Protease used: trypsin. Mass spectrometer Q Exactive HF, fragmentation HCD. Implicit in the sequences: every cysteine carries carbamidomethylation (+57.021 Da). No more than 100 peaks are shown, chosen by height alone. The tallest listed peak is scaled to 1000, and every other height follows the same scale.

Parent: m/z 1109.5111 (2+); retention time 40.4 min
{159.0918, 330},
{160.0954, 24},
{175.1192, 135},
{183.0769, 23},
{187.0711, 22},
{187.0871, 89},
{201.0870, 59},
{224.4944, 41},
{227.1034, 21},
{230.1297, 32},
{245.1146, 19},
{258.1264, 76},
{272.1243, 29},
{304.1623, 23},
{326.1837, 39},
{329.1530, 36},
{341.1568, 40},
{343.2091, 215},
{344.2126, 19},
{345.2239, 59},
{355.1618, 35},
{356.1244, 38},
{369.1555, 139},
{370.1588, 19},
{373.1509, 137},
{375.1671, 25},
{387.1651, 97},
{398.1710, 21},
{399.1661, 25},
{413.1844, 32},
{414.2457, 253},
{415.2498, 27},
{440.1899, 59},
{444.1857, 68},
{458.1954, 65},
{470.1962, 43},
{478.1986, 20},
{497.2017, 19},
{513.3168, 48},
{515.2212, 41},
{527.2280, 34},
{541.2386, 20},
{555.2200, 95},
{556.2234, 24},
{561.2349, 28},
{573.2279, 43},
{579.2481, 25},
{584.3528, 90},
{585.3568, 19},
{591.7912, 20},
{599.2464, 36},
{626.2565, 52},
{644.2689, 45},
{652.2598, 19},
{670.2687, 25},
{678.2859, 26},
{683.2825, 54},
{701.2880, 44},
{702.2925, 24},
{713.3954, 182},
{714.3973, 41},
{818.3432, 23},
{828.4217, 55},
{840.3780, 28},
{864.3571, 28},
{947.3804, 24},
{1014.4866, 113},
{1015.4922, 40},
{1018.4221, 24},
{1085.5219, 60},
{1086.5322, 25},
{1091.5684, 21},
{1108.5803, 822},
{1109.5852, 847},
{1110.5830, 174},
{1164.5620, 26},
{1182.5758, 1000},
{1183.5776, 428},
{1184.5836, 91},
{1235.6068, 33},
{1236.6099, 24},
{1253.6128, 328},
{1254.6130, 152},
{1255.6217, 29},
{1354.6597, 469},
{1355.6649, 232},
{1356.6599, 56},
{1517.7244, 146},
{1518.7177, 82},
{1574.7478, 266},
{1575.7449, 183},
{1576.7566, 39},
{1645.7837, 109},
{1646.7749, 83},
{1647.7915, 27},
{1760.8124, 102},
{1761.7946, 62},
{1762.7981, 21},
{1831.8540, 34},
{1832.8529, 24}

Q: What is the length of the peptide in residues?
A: Its length is 22 residues.

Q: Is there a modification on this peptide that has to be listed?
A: The answer is no.

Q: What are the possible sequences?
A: EAWADAGYTAPAGEDEAVAPAR
Estimated probability: 0.99

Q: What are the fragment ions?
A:
159.0918: immonium W
160.0954: immonium W iso1
175.1192: y1
183.0769: b2-H2O
187.0711: int. AD
201.0870: b2
230.1297: int. AW-CO
258.1264: int. AW
326.1837: y3-NH3
343.2091: y3
344.2126: y3 iso1
355.1618: int. PAGE
369.1555: b3-H2O
370.1588: b3-H2O iso1
373.1509: int. WAD
387.1651: b3
414.2457: y4
415.2498: y4 iso1
440.1899: b4-H2O
444.1857: int. AWAD
513.3168: y5
555.2200: b5-H2O
556.2234: b5-H2O iso1
573.2279: b5
584.3528: y6
585.3568: y6 iso1
591.7912: y12²⁺
626.2565: b6-H2O
644.2689: b6
683.2825: b7-H2O
701.2880: b7
702.2925: b7 iso1
713.3954: y7
714.3973: y7 iso1
828.4217: y8
864.3571: b8
1014.4866: y10
1015.4922: y10 iso1
1018.4221: b10-H2O
1085.5219: y11
1086.5322: y11 iso1
1164.5620: y12-H2O
1182.5758: y12
1183.5776: y12 iso1
1184.5836: y12 iso2
1235.6068: y13-H2O
1236.6099: y13-H2O iso1
1253.6128: y13
1254.6130: y13 iso1
1255.6217: y13 iso2
1354.6597: y14
1355.6649: y14 iso1
1356.6599: y14 iso2
1517.7244: y15
1518.7177: y15 iso1
1574.7478: y16
1575.7449: y16 iso1
1576.7566: y16 iso2
1645.7837: y17
1646.7749: y17 iso1
1647.7915: y17 iso2
1760.8124: y18
1831.8540: y19
1832.8529: y19 iso1

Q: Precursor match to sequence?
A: Theoretical m/z 1109.5060; mass error +4.6 ppm.

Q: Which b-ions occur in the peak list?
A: b2, b3, b5, b6, b7 and b8.

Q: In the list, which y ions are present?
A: y1, y3, y4, y5, y6, y7, y8, y10, y11, y12, y13, y14, y15, y16, y17, y18 and y19.

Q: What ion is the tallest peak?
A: At m/z 1182.5758 the ion is y12, which denotes the last 12 residues (PAGEDEAVAPAR), charge 1+.